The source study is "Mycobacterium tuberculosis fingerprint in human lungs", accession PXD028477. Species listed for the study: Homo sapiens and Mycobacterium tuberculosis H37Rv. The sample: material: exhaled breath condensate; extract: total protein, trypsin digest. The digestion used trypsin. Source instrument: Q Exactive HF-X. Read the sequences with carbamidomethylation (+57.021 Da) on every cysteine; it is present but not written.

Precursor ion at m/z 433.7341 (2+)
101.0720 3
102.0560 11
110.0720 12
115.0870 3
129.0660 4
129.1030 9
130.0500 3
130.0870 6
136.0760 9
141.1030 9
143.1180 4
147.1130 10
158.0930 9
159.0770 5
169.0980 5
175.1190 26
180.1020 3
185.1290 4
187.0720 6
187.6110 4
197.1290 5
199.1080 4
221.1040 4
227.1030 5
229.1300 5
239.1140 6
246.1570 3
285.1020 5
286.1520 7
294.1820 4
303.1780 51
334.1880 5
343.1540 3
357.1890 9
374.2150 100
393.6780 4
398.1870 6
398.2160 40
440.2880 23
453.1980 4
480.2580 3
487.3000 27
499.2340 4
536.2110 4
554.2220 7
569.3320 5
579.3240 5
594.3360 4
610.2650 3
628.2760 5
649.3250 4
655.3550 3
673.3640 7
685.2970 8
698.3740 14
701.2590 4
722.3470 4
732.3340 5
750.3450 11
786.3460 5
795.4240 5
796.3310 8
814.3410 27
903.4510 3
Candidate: APEEPPVK [0.99]
Calculated monoisotopic mass: 865.4545 Da
Bonds covered: 5 of 7
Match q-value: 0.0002
Observed mass: 865.454 Da
Order not shown by the fragments: P5-V7
What each peak is:
101.0720 3 n/a
102.0560 11 imm E
110.0720 12 n/a
115.0870 3 n/a
129.0660 4 n/a
129.1030 9 y1-H2O
130.0500 3 n/a
130.0870 6 y1-NH3
136.0760 9 n/a
141.1030 9 a2
143.1180 4 n/a
147.1130 10 y1
158.0930 9 n/a
159.0770 5 n/a
169.0980 5 b2
175.1190 26 n/a
180.1020 3 n/a
185.1290 4 n/a
187.0720 6 n/a
187.6110 4 n/a
197.1290 5 n/a
199.1080 4 n/a
221.1040 4 n/a
227.1030 5 n/a
229.1300 5 n/a
239.1140 6 n/a
246.1570 3 n/a
285.1020 5 n/a
286.1520 7 n/a
294.1820 4 n/a
303.1780 51 n/a
334.1880 5 n/a
343.1540 3 n/a
357.1890 9 n/a
374.2150 100 n/a
393.6780 4 n/a
398.1870 6 n/a
398.2160 40 y7++
440.2880 23 y4
453.1980 4 n/a
480.2580 3 n/a
487.3000 27 n/a
499.2340 4 n/a
536.2110 4 n/a
554.2220 7 n/a
569.3320 5 y5
579.3240 5 n/a
594.3360 4 n/a
610.2650 3 n/a
628.2760 5 n/a
649.3250 4 n/a
655.3550 3 n/a
673.3640 7 n/a
685.2970 8 n/a
698.3740 14 y6
701.2590 4 n/a
722.3470 4 n/a
732.3340 5 n/a
750.3450 11 n/a
786.3460 5 n/a
795.4240 5 y7
796.3310 8 n/a
814.3410 27 n/a
903.4510 3 n/a